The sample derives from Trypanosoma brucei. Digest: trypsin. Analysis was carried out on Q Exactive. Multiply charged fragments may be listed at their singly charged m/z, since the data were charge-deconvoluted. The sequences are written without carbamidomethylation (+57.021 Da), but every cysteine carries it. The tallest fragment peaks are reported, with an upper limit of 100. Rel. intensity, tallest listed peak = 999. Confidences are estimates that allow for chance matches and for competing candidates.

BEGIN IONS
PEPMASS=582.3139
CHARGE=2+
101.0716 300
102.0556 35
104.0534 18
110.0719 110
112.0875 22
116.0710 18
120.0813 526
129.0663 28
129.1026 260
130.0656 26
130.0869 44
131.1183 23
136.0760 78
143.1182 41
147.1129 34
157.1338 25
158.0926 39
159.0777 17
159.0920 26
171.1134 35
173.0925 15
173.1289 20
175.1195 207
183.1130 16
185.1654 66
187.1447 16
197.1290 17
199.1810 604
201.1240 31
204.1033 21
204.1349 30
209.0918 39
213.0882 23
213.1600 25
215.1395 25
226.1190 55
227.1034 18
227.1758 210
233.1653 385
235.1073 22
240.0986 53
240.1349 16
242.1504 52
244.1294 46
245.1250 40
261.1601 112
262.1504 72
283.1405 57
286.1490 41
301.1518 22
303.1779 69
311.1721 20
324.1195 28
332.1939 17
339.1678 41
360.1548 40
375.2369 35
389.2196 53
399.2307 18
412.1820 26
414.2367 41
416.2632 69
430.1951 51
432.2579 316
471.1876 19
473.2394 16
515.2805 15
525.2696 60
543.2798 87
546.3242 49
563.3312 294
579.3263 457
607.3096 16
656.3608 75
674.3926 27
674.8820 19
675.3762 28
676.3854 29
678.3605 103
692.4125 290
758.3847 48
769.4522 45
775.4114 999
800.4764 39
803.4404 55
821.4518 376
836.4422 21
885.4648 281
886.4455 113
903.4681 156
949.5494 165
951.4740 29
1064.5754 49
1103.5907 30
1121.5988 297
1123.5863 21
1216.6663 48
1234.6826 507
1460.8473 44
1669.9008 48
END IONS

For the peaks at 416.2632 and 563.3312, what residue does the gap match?
Peak-to-peak difference 147.0680; matches phenylalanine (F), residue mass 147.0684.

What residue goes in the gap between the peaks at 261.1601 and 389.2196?
Delta = 128.0595; match: glutamine (Q) (residue mass 128.0586).

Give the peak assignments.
[(775.4114, "y6"), (120.0813, "Imm-F"), (233.1653, "a2"), (101.0716, "Imm-Q"), (563.3312, "y4"), (885.4648, "y7-18"), (175.1195, "y1"), (903.4681, "y7"), (886.4455, "y7-17"), (261.1601, "b2"), (678.3605, "y5"), (416.2632, "y3"), (303.1779, "y2"), (389.2196, "b3"), (758.3847, "y6-17"), (286.1490, "y2-17"), (360.1548, "int(PDF)"), (158.0926, "y1-17"), (112.0875, "Imm-R-17"), (473.2394, "int(PDFL)")]

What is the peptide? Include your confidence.
FLQPDFLQR
Confidence: 0.99

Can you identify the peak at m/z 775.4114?
Identity of m/z 775.4114: y6 - the last 6 residues (PDFLQR), charge 1+.

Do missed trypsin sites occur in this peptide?
Zero missed sites.

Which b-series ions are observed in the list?
b2 and b3.